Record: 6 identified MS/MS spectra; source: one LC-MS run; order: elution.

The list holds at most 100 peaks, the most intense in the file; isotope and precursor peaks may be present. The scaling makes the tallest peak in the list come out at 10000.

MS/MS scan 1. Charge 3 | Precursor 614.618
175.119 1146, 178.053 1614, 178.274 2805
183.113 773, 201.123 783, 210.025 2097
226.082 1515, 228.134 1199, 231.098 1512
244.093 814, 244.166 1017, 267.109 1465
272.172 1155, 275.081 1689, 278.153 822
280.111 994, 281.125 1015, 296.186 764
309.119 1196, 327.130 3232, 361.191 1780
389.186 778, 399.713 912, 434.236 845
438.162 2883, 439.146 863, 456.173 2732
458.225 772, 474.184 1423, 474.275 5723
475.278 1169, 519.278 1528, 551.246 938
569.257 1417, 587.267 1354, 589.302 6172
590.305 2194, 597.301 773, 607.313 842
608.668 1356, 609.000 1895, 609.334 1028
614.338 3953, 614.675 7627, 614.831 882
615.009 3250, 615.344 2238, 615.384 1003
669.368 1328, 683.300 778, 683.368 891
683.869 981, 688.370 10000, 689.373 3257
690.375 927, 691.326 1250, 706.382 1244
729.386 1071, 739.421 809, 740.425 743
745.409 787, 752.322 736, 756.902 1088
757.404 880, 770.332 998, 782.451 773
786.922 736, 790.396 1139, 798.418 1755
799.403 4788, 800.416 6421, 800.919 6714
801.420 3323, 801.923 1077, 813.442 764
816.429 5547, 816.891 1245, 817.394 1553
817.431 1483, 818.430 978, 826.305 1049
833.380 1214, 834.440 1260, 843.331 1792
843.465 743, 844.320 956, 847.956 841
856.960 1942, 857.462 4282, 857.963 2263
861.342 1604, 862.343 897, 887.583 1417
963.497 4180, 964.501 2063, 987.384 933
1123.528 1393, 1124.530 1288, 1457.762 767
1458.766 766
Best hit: ENTELNC(cam)FQVDLTMK (99%)
Assigned peaks: y2 +MK 278.153; y5 +DLT 607.313; y6 +V 706.382; y7 +Q 834.440; b2 +EN 244.093; b4 +TE 474.184; b5 +L 587.267; b7 +NC(cam) 861.342; y3-18 361.191; y4-18 474.275; y5-18 589.302; y6-18 688.370; y7-18 816.429; y8-18 963.497; y9-18 1123.528; b2-18 226.082; b3-18 327.130; b4-18 456.173; b5-18 569.257; b6-18 683.300; b7-18 843.331; b7-17 844.320; internal LN 228.134; internal TE 231.098; internal NC(cam) 275.081; internal NTEL 458.225; y4-18 iso1 475.278; y5-18 iso1 590.305; y6-18 iso1 689.373; y6-18 iso2 690.375; y7-18 iso1 817.431; y7-18 iso2 818.430; b7 iso1 862.343; y8-18 iso1 964.501; y9-18 iso1 1124.530

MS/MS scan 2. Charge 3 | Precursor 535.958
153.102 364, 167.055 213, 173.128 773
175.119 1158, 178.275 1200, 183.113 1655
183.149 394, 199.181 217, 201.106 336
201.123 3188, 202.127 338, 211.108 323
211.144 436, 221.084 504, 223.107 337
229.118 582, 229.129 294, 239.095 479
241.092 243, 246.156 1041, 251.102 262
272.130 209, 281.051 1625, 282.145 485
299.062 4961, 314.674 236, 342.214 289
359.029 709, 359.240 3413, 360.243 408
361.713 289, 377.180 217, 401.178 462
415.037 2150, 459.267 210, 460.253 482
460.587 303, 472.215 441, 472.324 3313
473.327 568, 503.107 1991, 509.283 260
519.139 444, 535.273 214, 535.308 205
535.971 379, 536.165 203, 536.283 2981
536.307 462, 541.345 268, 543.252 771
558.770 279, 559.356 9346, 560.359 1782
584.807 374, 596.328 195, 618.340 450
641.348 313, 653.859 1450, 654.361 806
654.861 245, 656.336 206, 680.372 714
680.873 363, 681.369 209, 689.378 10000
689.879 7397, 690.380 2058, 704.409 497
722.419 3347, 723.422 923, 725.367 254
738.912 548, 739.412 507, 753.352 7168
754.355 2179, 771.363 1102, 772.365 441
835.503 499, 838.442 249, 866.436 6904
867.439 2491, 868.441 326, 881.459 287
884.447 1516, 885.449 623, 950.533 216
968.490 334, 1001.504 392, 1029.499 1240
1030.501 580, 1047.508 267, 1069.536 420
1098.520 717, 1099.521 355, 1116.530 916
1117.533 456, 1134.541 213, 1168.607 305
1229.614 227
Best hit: EVAAREDLYSLLAR (99%)
Assigned peaks: y1 +R 175.119; y2 +A 246.156; y3 +L 359.240; y4 +L 472.324; y5 +S 559.356; y6 +Y 722.419; y6^2+ 361.713; y7 +L 835.503; y8 +D 950.533; y10^2+ +RE 618.340; y11^2+ +A 653.859; y12^2+ +A 689.378; y13^2+ +V 738.912; b2 +EV 229.118; b6 656.336; b7 +D 771.363; b8 +L 884.447; b9 +Y 1047.508; b10 +S 1134.541; y2-17 229.129; y3-17 342.214; y5-18 541.345; y6-18 704.409; y12-18^2+ 680.372; b2-18 211.108; b3-18 282.145; b5-18 509.283; b7-18 753.352; b7-18^2+ 377.180; b8-18 866.436; b9-18 1029.499; b10-18 1116.530; b10-18^2+ 558.770; b11-18 1229.614; a2 201.123; internal YS-28 223.107; internal YS 251.102; internal RED 401.178; internal ARED 472.215; a2 iso1 202.127; y3 iso1 360.243; y4 iso1 473.327; y5 iso1 560.359; y11^2+ iso1 654.361; y11^2+ iso2 654.861; y12-18^2+ iso1 680.873; y12-18^2+ iso2 681.369; y12^2+ iso1 689.879; y12^2+ iso2 690.380; y6 iso1 723.422; y13^2+ iso1 739.412; b7-18 iso1 754.355; b7 iso1 772.365; b8-18 iso1 867.439; b8-18 iso2 868.441; b8 iso1 885.449; b9-18 iso1 1030.501; b10-18 iso1 1117.533

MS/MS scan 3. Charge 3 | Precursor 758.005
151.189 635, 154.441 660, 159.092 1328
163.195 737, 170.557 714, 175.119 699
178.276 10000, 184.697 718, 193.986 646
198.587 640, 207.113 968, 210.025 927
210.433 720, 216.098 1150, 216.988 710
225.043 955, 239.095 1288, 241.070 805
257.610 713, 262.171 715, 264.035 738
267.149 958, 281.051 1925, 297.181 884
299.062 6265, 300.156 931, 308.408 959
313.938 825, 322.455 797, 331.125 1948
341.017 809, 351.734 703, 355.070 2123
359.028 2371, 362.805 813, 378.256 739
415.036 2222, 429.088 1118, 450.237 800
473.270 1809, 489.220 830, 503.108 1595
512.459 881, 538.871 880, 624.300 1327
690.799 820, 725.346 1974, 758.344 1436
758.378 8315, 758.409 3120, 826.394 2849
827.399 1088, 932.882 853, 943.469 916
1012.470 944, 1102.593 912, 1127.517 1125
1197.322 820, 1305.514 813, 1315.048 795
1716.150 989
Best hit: SQDIMYNFFNWTTYENAK (90%)
Assigned peaks: y5 624.300; y6 +T 725.346; y7 +T 826.394; y8 +W 1012.470; b2 +SQ 216.098; b3 +D 331.125; W immonium 159.092; y7 iso1 827.399

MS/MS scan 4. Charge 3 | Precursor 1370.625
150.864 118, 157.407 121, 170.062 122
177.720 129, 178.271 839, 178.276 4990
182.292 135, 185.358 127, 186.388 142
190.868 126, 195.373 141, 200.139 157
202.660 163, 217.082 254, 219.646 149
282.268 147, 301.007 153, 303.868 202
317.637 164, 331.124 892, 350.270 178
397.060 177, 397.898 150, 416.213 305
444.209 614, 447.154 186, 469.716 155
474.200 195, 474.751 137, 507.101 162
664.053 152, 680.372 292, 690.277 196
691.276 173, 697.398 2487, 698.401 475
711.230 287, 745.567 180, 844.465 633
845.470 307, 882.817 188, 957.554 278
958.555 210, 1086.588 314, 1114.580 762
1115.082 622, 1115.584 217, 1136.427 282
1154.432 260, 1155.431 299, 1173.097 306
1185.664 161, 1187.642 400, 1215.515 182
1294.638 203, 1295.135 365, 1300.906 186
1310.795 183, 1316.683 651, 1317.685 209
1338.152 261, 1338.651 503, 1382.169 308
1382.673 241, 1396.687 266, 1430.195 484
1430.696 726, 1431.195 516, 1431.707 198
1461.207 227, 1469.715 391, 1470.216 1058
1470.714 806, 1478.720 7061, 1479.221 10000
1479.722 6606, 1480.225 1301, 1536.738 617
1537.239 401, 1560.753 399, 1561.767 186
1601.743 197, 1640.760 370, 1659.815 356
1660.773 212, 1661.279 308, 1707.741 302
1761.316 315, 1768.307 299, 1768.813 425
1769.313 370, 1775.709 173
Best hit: SENLMDTTM(ox)DPPSSMNDALREVVEDETELFPPNLTR (95%)
Assigned peaks: y6 697.398; y7 +F 844.465; y8 +L 957.554; y9 +E 1086.588; y10 +T 1187.642; y11 +E 1316.683; y13 +ED 1560.753; y14 +V 1659.815; y19^2+ 1114.580; y22^2+ +MND 1294.638; y23^2+ +S 1338.152; y25^2+ +PS 1430.195; y26^2+ +P 1478.720; y31^2+ 1768.307; b2 +SE 217.082; b3 +N 331.124; b4 +L 444.209; b6 +MD 690.277; b10 1154.432; y6-17 680.372; y26-18^2+ 1469.715; y26-17^2+ 1470.216; b10-18 1136.427; a4 416.213; internal NLMD 474.200; b6 iso1 691.276; y6 iso1 698.401; y7 iso1 845.470; y8 iso1 958.555; y19^2+ iso1 1115.082; y19^2+ iso2 1115.584; b10 iso1 1155.431; y22^2+ iso1 1295.135; y11 iso1 1317.685; y23^2+ iso1 1338.651; y25^2+ iso1 1430.696; y25^2+ iso2 1431.195; y25^2+ iso3 1431.707; y26-17^2+ iso1 1470.714; y26^2+ iso1 1479.221; y26^2+ iso2 1479.722; y26^2+ iso3 1480.225; y13 iso1 1561.767; y31^2+ iso1 1768.813; y31^2+ iso2 1769.313

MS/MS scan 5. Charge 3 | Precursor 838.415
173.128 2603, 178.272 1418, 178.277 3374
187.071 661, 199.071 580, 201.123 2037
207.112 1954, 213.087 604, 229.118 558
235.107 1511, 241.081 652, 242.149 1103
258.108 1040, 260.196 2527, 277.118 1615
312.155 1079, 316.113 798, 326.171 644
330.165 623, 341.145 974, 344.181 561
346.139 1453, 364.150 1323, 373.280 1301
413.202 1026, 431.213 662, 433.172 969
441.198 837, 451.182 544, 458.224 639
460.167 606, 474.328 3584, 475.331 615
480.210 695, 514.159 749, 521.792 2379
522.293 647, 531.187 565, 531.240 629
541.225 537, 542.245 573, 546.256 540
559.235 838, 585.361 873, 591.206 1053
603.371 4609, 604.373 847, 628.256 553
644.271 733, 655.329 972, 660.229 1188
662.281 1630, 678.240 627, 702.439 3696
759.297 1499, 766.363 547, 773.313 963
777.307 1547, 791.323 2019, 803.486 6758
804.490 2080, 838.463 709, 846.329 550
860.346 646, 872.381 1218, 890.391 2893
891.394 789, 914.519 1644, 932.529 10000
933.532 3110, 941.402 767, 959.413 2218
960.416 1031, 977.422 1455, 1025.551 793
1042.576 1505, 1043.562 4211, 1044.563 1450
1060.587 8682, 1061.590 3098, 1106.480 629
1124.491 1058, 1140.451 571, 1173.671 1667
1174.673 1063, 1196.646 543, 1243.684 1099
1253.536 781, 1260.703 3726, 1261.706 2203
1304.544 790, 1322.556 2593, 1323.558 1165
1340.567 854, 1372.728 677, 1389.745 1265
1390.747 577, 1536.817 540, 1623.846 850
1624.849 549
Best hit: ISMGSGEEVSFESLQETVETLLK (99%)
Assigned peaks: y2 +LK 260.196; y3 +L 373.280; y4 +T 474.328; y5 +E 603.371; y6 +V 702.439; y7 +T 803.486; y8 +E 932.529; y9 +Q 1060.587; y10 +L 1173.671; y11 +S 1260.703; y12 +E 1389.745; y13 +F 1536.817; y14 +S 1623.846; b2 +IS 201.123; b7 662.281; b8 +E 791.323; b9 +V 890.391; b10 +S 977.422; b11 +F 1124.491; b12 +E 1253.536; b13 +S 1340.567; y5-18 585.361; y8-18 914.519; y9-18 1042.576; y9-17 1043.562; y9-18^2+ 521.792; y11-17 1243.684; y12-17 1372.728; b7-18 644.271; b8-18 773.313; b9-18 872.381; b10-18 959.413; b11-18 1106.480; b13-18 1322.556; a2 173.128; internal GE 187.071; internal SF-28 207.112; internal EV 229.118; internal SF 235.107; internal LQ 242.149; internal QE 258.108; internal FE 277.118; internal ESL-18 312.155; internal GEE 316.113; internal ETL-18 326.171; internal ESL 330.165; internal ETL 344.181; internal SFE-18 346.139; internal SFE 364.150; internal TVET 431.213; internal SFES 451.182; internal ESLQ 458.224; y4 iso1 475.331; y9-18^2+ iso1 522.293; y5 iso1 604.373; y7 iso1 804.490; b9 iso1 891.394; y8 iso1 933.532; b10-18 iso1 960.416; y9-17 iso1 1044.563; y9 iso1 1061.590; y10 iso1 1174.673; y11 iso1 1261.706; b13-18 iso1 1323.558; y12 iso1 1390.747; y14 iso1 1624.849

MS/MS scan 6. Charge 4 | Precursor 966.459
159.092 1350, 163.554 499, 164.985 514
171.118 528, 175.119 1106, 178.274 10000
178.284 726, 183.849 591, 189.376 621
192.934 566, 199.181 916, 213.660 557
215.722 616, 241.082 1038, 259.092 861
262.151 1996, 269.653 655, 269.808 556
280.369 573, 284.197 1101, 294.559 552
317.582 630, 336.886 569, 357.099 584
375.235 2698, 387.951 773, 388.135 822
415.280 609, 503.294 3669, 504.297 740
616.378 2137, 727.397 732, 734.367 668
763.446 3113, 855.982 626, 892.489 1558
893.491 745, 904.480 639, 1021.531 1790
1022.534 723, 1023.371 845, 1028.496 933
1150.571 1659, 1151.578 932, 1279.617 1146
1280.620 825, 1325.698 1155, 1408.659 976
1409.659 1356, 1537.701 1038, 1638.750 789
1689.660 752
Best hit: ILGIQSDVETSSIWNSVTM(ox)FTEEEEEEFLQLSR (90%)
Assigned peaks: y1 +R 175.119; y2 +S 262.151; y3 +L 375.235; y4 +Q 503.294; y5 +L 616.378; y6 +F 763.446; y7 +E 892.489; y8 +E 1021.531; y9 +E 1150.571; y10 +E 1279.617; y11 +E 1408.659; y12 +E 1537.701; y13 +T 1638.750; b3 +ILG 284.197; b7 727.397; b13-18 1325.698; a2 199.181; internal EE-18 241.082; internal EE 259.092; internal EEE 388.135; W immonium 159.092; y4 iso1 504.297; y7 iso1 893.491; y8 iso1 1022.534; y9 iso1 1151.578; y10 iso1 1280.620; y11 iso1 1409.659

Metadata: The sample was prepared from Saccharomyces cerevisiae. The sample: run type: fraction series; material: purified MCM2-7 double hexamer-Sld3/Sld7 protein complex; treatment: BS3 crosslinking; dose: 5 mM BS3; extract: tryptic peptides, size exclusion enriched crosslinked peptides; fraction: SEC fraction 10. Proteolysis: trypsin. These spectra were measured on Orbitrap Fusion Lumos.